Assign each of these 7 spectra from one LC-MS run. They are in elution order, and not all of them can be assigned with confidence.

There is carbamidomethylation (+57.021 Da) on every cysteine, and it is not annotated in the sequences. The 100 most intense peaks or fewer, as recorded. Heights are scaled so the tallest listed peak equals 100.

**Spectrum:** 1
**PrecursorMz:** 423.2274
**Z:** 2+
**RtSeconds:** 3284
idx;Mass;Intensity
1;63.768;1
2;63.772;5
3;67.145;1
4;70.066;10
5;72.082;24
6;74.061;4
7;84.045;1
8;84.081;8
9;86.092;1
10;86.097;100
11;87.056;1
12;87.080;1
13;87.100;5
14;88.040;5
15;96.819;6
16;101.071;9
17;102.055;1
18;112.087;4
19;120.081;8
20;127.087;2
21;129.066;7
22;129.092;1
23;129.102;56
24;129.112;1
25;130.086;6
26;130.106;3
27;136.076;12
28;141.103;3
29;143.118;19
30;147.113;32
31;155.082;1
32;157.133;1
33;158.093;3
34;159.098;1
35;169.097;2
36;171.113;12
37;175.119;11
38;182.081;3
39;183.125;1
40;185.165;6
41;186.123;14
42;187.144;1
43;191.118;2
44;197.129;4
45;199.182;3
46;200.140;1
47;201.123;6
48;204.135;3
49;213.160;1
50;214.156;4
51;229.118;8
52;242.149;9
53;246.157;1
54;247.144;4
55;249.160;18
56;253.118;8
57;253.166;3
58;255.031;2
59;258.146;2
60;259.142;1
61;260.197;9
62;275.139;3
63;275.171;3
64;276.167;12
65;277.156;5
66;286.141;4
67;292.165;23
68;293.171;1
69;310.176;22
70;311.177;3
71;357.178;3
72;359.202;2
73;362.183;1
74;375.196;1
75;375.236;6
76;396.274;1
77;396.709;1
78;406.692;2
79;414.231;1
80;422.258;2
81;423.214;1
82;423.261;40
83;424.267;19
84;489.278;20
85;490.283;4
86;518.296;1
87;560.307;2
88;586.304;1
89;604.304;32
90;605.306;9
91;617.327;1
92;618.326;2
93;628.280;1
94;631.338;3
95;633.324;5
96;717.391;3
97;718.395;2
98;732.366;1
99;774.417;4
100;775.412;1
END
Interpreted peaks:
  175.119 y1
  276.167 y2
  375.236 y3
  489.278 y4
  604.304 y5
  717.391 y6
  359.202 y6²⁺
  774.417 y7
  129.066 b2
  242.149 b3
  357.178 b4
  158.093 y1-NH3
  259.142 y2-NH3
  586.304 y5-H2O
  101.071 a2
  214.156 a3
  286.141 int GLD
  72.082 imm. V
  74.061 imm. T
  86.097 imm. L/I
  87.056 imm. N
  88.040 imm. D
  112.087 imm. R-NH3
  129.112 imm. R
  87.100 imm. L/I M+1
  159.098 y1-NH3 M+1
  490.283 y4 M+1
  605.306 y5 M+1
  718.395 y6 M+1
Ranked matches:
* AGLDNVTR - confident

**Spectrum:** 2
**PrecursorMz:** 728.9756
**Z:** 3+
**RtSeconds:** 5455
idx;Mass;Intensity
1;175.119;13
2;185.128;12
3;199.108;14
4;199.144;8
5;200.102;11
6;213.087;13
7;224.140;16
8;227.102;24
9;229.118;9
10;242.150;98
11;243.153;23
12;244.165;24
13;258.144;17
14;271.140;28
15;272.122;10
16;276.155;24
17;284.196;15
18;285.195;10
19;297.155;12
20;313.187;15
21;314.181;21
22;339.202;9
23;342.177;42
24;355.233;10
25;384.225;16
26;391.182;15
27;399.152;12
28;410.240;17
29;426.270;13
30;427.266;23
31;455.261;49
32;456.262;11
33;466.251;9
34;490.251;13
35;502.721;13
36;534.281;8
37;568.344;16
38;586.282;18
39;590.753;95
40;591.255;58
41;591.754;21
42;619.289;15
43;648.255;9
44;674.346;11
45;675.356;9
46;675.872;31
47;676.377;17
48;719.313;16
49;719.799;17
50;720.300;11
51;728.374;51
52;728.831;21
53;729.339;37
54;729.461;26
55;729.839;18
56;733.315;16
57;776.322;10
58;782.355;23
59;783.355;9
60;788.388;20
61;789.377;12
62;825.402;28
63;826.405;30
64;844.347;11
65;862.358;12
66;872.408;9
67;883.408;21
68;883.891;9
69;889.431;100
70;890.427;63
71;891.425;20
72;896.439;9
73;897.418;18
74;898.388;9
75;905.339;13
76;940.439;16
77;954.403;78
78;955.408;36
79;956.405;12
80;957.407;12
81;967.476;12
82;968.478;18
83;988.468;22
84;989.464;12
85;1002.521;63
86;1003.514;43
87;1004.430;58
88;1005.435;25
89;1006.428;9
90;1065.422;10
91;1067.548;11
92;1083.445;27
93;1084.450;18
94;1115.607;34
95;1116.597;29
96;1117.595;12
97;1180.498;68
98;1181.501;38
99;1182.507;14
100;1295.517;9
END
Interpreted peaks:
  276.155 y2
  391.182 y3
  490.251 y4
  619.289 y5
  782.355 y6
  954.403 y8
  1083.445 y9
  1180.498 y10
  590.753 y10²⁺
  1295.517 y11
  648.255 y11²⁺
  733.315 y13²⁺
  272.122 b3
  719.313 b7
  776.322 b8
  1004.430 b10
  502.721 b10²⁺
  258.144 y2-H2O
  1065.422 y9-H2O
  940.439 b10-CH4SO
  399.152 int DPEG
  591.255 y10²⁺ M+1
  591.754 y10²⁺ M+2
  783.355 y6 M+1
  955.408 y8 M+1
  956.405 y8 M+2
  957.407 y8 M+3
  1005.435 b10 M+1
  1084.450 y9 M+1
  1181.501 y10 M+1
  1182.507 y10 M+2
Ranked matches:
* AAEM(ox)GKDGIDPEGDYEVDEK as its M+1 isotope - fairly confident

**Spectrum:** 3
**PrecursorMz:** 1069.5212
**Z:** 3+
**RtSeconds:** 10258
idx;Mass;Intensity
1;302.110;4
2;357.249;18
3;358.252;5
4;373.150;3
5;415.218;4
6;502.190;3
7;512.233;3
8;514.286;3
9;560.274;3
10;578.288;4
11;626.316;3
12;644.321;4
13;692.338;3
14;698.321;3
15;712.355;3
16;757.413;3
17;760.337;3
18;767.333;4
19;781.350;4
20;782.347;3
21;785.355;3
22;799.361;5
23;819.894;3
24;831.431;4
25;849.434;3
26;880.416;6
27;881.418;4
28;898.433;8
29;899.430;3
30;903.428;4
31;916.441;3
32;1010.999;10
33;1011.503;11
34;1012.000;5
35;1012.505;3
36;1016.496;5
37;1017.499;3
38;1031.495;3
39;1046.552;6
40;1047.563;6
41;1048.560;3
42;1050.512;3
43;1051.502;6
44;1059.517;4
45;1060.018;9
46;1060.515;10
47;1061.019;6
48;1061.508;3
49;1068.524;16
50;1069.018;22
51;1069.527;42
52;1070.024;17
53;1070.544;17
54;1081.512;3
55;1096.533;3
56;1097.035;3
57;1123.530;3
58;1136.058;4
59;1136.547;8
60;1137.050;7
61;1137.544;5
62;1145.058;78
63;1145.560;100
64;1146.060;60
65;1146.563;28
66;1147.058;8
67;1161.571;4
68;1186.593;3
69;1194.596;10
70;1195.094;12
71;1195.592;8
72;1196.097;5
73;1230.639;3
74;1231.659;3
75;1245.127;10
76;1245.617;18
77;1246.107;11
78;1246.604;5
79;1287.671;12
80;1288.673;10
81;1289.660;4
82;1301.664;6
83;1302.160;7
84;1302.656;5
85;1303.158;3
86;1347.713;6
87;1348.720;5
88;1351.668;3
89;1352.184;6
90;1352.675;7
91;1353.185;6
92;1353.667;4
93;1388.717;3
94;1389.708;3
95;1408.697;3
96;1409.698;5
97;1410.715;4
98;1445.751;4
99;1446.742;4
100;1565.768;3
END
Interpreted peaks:
  1161.571 y10
  1409.698 y12
  1010.999 y18²⁺
  1096.533 y20²⁺
  1145.058 y21²⁺
  1194.596 y22²⁺
  1245.127 y23²⁺
  1301.664 y24²⁺
  1352.184 y25²⁺
  302.110 b2
  373.150 b3
  502.190 b4
  916.441 b8
  1059.517 y19-NH3²⁺
  1136.058 y21-H2O²⁺
  1136.547 y21-NH3²⁺
  698.321 b6-H2O
  799.361 b7-H2O
  898.433 b8-H2O
  415.218 int AETL
  899.430 b8-H2O M+1
  1011.503 y18²⁺ M+1
  1012.000 y18²⁺ M+2
  1012.505 y18²⁺ M+3
  1060.018 y19-NH3²⁺ M+1
  1060.515 y19-NH3²⁺ M+2
  1061.019 y19-NH3²⁺ M+3
  1097.035 y20²⁺ M+1
  1137.050 y21-NH3²⁺ M+1
  1137.544 y21-NH3²⁺ M+2
  1145.560 y21²⁺ M+1
  1146.060 y21²⁺ M+2
  1146.563 y21²⁺ M+3
  1195.094 y22²⁺ M+1
  1195.592 y22²⁺ M+2
  1196.097 y22²⁺ M+3
  1302.160 y24²⁺ M+1
  1302.656 y24²⁺ M+2
  1303.158 y24²⁺ M+3
  1352.675 y25²⁺ M+1
  1353.185 y25²⁺ M+2
Ranked matches:
* WDAETLTVPGNPEGTQVTFSEQEINTGRK as its M+2 isotope - confident

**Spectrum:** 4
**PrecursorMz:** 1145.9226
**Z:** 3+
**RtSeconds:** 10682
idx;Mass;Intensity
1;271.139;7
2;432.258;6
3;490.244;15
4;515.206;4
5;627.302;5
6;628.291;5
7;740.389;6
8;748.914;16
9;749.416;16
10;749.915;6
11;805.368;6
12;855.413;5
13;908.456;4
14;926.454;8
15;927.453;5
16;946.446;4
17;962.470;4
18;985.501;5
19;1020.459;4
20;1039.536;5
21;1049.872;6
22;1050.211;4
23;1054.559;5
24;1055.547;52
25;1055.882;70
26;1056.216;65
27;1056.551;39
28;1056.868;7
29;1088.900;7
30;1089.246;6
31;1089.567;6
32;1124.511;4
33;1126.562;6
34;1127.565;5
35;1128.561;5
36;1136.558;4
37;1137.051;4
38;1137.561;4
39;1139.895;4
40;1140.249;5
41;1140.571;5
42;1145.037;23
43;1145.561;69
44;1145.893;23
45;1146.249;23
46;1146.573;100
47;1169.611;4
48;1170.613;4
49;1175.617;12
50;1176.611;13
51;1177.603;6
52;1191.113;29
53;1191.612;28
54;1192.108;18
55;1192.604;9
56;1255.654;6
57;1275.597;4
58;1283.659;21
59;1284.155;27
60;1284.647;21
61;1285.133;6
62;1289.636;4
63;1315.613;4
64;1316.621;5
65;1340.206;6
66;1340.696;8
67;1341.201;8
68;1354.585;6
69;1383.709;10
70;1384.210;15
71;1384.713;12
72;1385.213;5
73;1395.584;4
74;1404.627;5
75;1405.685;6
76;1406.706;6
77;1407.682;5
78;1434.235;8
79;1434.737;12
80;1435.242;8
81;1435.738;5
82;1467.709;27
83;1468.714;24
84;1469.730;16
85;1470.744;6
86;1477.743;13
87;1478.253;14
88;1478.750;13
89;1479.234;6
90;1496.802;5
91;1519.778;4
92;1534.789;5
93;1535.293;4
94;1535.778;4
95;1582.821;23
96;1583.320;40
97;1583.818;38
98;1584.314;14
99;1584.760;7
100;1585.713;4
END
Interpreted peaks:
  432.258 y4
  1191.113 y21²⁺
  1283.659 y23²⁺
  1340.206 y24²⁺
  1383.709 y25²⁺
  1434.235 y26²⁺
  1477.743 y27²⁺
  1582.821 y29²⁺
  1055.547 y29³⁺
  271.139 b3
  1054.559 b11
  1055.882 y29³⁺ M+1
  1056.216 y29³⁺ M+2
  1056.551 y29³⁺ M+3
  1191.612 y21²⁺ M+1
  1192.108 y21²⁺ M+2
  1192.604 y21²⁺ M+3
  1284.155 y23²⁺ M+1
  1284.647 y23²⁺ M+2
  1384.210 y25²⁺ M+1
  1384.713 y25²⁺ M+2
  1385.213 y25²⁺ M+3
  1434.737 y26²⁺ M+1
  1435.242 y26²⁺ M+2
  1435.738 y26²⁺ M+3
  1478.253 y27²⁺ M+1
  1478.750 y27²⁺ M+2
  1583.320 y29²⁺ M+1
  1583.818 y29²⁺ M+2
  1584.314 y29²⁺ M+3
Ranked matches:
* GNVPLSTSLGQPELEGEEKPDLKQEVLDVASR as its M+1 isotope - fairly confident

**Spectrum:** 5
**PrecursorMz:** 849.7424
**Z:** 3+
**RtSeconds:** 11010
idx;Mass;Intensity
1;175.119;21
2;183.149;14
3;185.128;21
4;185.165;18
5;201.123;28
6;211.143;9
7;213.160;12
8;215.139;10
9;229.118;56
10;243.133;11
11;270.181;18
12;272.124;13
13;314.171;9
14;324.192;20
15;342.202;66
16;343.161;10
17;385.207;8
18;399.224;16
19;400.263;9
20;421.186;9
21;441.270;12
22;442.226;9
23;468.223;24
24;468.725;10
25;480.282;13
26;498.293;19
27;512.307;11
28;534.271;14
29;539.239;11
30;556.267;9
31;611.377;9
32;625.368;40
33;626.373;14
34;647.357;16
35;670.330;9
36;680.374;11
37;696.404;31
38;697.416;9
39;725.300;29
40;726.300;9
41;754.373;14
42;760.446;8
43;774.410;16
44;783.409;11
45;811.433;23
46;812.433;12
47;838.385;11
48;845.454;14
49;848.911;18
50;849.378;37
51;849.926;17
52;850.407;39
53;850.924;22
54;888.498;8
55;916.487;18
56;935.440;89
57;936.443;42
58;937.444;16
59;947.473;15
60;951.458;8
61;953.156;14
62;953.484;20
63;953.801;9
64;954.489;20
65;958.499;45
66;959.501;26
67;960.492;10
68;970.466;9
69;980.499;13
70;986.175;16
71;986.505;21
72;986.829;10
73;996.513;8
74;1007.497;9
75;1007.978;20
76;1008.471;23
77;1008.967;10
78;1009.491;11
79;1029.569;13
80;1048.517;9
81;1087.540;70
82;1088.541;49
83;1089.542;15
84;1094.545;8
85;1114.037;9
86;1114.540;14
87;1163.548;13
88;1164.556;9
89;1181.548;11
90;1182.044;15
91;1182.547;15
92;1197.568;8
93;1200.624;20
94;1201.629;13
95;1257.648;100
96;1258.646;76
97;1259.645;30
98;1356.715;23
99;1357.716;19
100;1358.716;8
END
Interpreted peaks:
  175.119 y1
  539.239 y4
  725.300 y6
  838.385 y7
  935.440 y8
  468.223 y8²⁺
  1048.517 y9
  1163.548 y10
  243.133 b2
  314.171 b3
  996.513 b10
  215.139 a2
  468.725 y8²⁺ M+1
  726.300 y6 M+1
  936.443 y8 M+1
  937.444 y8 M+2
  1164.556 y10 M+1
Ranked matches:
* IEALQNQAGASGELDLPIGEGCFR as its M+2 isotope - leaning
* IEALQN(deam)QAGASGELDLPIGEGCFR as its M+1 isotope - doubtful

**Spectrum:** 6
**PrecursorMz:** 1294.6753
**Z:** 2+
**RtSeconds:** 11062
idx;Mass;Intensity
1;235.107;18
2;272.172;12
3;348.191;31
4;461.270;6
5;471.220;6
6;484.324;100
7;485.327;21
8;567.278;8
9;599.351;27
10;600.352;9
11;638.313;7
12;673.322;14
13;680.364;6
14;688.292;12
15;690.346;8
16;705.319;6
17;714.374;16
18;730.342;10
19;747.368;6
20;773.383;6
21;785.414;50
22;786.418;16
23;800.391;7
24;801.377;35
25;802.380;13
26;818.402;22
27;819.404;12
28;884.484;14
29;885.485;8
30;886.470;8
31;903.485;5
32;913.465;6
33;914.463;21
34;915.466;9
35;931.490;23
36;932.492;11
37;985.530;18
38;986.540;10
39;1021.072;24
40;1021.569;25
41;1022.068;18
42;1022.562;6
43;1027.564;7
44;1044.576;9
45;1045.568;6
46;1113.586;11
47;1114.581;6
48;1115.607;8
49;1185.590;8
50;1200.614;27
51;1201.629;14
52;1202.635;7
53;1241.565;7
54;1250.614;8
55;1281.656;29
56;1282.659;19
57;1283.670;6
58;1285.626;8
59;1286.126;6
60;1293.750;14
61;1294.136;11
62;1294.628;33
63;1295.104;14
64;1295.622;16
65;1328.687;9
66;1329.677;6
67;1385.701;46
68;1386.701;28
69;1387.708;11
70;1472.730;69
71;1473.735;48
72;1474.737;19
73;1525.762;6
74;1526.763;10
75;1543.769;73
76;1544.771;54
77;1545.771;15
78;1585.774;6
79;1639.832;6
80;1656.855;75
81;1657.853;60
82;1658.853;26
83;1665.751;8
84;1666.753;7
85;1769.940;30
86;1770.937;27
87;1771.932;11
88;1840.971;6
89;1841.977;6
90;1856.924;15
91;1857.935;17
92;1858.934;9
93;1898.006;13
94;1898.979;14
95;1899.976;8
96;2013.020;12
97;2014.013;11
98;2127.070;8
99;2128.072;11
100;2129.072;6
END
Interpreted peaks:
  484.324 y4
  599.351 y5
  714.374 y6
  785.414 y7
  884.484 y8
  985.530 y9
  1113.586 y10
  1200.614 y11
  1328.687 y12
  1385.701 y13
  1472.730 y14
  1543.769 y15
  1656.855 y16
  1769.940 y17
  1840.971 y18
  1898.006 y19
  2013.020 y20
  2127.070 y21
  235.107 b2
  348.191 b3
  461.270 b4
  690.346 b6
  747.368 b7
  818.402 b8
  931.490 b9
  1044.576 b10
  1115.607 b11
  1525.762 y15-H2O
  1639.832 y16-NH3
  673.322 b6-NH3
  730.342 b7-NH3
  800.391 b8-H2O
  801.377 b8-NH3
  914.463 b9-NH3
  1585.774 b16-NH3
  1856.924 b19-NH3
  485.327 y4 M+1
  600.352 y5 M+1
  786.418 y7 M+1
  802.380 b8-NH3 M+1
  819.404 b8 M+1
  885.485 y8 M+1
  915.466 b9-NH3 M+1
  932.492 b9 M+1
  986.540 y9 M+1
  1114.581 y10 M+1
  1386.701 y13 M+1
  1387.708 y13 M+2
  1473.735 y14 M+1
  1474.737 y14 M+2
  1526.763 y15-H2O M+1
  1544.771 y15 M+1
  1545.771 y15 M+2
  1657.853 y16 M+1
  1658.853 y16 M+2
  1770.937 y17 M+1
  1771.932 y17 M+2
  1841.977 y18 M+1
  1857.935 b19-NH3 M+1
  1858.934 b19-NH3 M+2
  2014.013 y20 M+1
  2128.072 y21 M+1
  2129.072 y21 M+2
Ranked matches:
* AYILNDGAILASGQSQTVADDPLVR as its M+1 isotope - confident

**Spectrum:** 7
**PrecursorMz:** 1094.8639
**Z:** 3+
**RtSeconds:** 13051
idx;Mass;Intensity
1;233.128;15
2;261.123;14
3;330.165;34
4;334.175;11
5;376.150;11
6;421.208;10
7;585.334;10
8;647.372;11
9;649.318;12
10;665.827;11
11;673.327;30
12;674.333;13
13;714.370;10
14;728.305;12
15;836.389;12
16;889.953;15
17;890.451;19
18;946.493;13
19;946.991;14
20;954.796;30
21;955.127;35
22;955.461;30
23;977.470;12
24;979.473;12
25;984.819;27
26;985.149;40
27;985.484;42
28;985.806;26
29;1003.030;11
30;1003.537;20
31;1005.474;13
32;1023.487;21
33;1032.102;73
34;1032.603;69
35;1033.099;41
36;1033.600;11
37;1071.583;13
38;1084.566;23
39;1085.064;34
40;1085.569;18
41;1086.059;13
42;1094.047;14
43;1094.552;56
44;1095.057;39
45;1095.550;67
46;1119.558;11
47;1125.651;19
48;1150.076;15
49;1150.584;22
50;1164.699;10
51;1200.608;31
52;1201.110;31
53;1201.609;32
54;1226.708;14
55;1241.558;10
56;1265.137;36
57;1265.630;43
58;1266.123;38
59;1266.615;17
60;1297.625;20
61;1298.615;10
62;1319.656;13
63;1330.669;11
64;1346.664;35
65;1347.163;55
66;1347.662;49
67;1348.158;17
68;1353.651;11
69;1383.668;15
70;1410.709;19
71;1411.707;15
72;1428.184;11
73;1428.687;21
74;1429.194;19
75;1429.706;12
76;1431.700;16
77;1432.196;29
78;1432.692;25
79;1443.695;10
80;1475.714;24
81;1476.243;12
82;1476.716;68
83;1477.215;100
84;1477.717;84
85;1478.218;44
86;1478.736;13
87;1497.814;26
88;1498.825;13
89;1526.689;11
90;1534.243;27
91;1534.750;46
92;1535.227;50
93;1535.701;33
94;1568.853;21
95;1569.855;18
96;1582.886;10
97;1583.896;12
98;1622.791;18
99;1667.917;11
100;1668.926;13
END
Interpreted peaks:
  585.334 y5
  714.370 y6
  1297.625 y11
  649.318 y11²⁺
  1410.709 y12
  1622.791 y14
  889.953 y15²⁺
  946.493 y16²⁺
  1003.030 y17²⁺
  1084.566 y18²⁺
  1150.076 y19²⁺
  1200.608 y20²⁺
  1265.137 y21²⁺
  1346.664 y22²⁺
  1428.184 y23²⁺
  1476.716 y24²⁺
  984.819 y24³⁺
  1534.243 y25²⁺
  330.165 b3
  376.150 int DPY
  890.451 y15²⁺ M+1
  946.991 y16²⁺ M+1
  985.149 y24³⁺ M+1
  985.484 y24³⁺ M+2
  1003.537 y17²⁺ M+1
  1085.064 y18²⁺ M+1
  1085.569 y18²⁺ M+2
  1150.584 y19²⁺ M+1
  1201.110 y20²⁺ M+1
  1201.609 y20²⁺ M+2
  1265.630 y21²⁺ M+1
  1266.123 y21²⁺ M+2
  1266.615 y21²⁺ M+3
  1347.163 y22²⁺ M+1
  1347.662 y22²⁺ M+2
  1348.158 y22²⁺ M+3
  1411.707 y12 M+1
  1428.687 y23²⁺ M+1
  1429.194 y23²⁺ M+2
  1429.706 y23²⁺ M+3
  1477.215 y24²⁺ M+1
  1477.717 y24²⁺ M+2
  1478.218 y24²⁺ M+3
  1534.750 y25²⁺ M+1
Ranked matches:
* TLDPYYETMYILRPDIPEEEVESHLTK as its M+1 isotope - confident

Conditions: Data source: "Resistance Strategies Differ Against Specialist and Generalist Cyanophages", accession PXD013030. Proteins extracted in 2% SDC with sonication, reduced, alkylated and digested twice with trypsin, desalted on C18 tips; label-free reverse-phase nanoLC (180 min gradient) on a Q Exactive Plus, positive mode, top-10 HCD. Sample conditions: organism: Synechococcus; treatment: cyanophage infection. Protein digestion was performed with trypsin. Fragmentation used: HCD.